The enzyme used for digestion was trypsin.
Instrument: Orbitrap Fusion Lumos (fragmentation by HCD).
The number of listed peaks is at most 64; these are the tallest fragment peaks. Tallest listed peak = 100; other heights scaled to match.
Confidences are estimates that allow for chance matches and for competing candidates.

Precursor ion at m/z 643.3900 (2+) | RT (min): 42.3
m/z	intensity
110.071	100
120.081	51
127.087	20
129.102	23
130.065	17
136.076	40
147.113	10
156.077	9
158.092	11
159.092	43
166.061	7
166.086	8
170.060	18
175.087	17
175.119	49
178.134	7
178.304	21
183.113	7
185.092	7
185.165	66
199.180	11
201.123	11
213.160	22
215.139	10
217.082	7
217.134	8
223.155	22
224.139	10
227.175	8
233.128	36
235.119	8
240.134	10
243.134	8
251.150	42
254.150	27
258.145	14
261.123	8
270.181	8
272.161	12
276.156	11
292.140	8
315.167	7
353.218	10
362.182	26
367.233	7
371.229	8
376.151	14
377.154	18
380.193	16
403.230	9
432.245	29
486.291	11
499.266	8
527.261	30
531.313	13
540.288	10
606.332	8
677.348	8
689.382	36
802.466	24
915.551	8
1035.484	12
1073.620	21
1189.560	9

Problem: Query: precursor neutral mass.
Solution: 1284.765 Da, which is the difference m/z − 1.00728 multiplied by 2.

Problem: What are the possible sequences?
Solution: VIGTLLGTVGVEK (99%)

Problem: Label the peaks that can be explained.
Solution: 129.10 (y1-H2O+), 147.11 (y1+), 185.17 (a2+), 213.16 (b2+), 254.15 (int IGT-H2O), 258.15 (y2-H2O+), 270.18 (b3+), 272.16 (int IGT), 276.16 (y2+), 315.17 (int GTVG), 353.22 (b4-H2O+), 371.23 (b4+), 432.25 (y4+), 531.31 (y5+), 689.38 (y7+), 802.47 (y8+), 915.55 (y9+), 1073.62 (y11+)

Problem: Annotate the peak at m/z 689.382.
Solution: The m/z 689.382 peak is y7+, meaning the last 7 residues (GTVGVEK), charge 1+.

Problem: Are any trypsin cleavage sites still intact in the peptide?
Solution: None were missed.